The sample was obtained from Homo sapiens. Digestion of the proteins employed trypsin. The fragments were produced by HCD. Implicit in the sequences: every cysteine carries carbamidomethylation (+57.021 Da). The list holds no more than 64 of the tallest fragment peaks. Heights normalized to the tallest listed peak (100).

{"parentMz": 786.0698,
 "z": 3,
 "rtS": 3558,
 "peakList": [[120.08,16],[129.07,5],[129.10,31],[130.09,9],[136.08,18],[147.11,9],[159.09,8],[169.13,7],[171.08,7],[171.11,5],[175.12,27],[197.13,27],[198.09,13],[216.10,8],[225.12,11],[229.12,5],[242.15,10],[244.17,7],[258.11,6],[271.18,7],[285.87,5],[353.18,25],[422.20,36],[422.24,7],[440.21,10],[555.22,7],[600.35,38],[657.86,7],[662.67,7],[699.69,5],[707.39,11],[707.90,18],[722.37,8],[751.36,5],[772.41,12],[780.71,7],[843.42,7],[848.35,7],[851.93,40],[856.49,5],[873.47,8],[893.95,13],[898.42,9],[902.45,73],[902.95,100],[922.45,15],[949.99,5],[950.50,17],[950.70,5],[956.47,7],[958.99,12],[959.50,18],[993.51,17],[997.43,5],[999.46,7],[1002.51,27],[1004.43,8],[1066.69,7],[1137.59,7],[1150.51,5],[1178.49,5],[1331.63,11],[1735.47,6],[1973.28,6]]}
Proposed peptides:
#1 [-17.0265]-QIQSLTCEVDGLRGTNEALLR 99%
Mods: cyclisation to pyroglutamate on the N-terminus; Elemental formula: C98H166N30O35S; Monoisotopic mass: 2355.1853 Da; Source protein: Peripherin (PRPH, P41219); Location: 318-338; Taxon: Homo sapiens; Neutral mass: 2355.188 Da; Residues whose order the peaks leave open: Q1-I2, C7-E8, G11-R13, G14-L20
Fragment ions: 902.95 = y16^2+i; 902.45 = y16^2; 851.93 = y15^2; 600.35 = y11^2; 422.20 = b4-18; 197.13 = a2; 1002.51 = y18^2; 175.12 = y1; 353.18 = b3; 707.90 = y13^2+i; 959.50 = y17^2+i; 993.51 = y18-18^2; 893.95 = y16-17^2; 198.09 = int QS-18; 958.99 = y17^2; 707.39 = y13^2; 225.12 = b2; 440.21 = b4; 242.15 = int IQ; 873.47 = y8; 216.10 = int QS; 843.42 = y15-17^2; 657.86 = y12^2; 271.18 = y2-17; 171.11 = int GL; 949.99 = y17-18^2; 229.12 = int EV